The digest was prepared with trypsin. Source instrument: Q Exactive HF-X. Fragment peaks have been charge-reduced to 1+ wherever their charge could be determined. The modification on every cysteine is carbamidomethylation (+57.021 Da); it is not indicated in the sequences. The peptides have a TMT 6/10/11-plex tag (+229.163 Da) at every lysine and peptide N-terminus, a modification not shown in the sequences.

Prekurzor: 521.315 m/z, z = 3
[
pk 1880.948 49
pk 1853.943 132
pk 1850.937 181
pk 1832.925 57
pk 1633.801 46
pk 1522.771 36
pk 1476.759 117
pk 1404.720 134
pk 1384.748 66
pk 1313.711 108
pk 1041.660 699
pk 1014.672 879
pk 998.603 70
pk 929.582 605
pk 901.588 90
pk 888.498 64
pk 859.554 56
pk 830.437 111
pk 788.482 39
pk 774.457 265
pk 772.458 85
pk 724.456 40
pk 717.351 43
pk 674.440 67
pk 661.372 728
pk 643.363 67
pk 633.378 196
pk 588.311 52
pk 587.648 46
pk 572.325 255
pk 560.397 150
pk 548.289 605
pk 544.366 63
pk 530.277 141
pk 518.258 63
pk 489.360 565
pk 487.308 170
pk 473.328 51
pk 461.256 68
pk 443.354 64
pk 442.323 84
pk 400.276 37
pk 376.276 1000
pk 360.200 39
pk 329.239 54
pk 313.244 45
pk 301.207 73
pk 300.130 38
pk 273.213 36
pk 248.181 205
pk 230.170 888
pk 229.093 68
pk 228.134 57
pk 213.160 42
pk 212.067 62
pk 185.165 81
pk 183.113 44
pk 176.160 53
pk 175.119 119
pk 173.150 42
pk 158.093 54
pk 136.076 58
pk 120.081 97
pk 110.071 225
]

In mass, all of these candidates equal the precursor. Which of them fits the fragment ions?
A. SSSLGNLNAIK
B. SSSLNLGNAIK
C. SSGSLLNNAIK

Chosen: C (SSGSLLNNAIK).

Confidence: 99%
Peak annotations: 230.170 [cleaved tag], 300.130 [internal NNA], 376.276 [y1], 461.256 [b3], 489.360 [y2], 530.277 [b4-H2O], 548.289 [b4], 560.397 [y3], 633.378 [a5], 643.363 [b5-H2O], 661.372 [b5], 674.440 [y4], 774.457 [b6], 788.482 [y5], 888.498 [b7]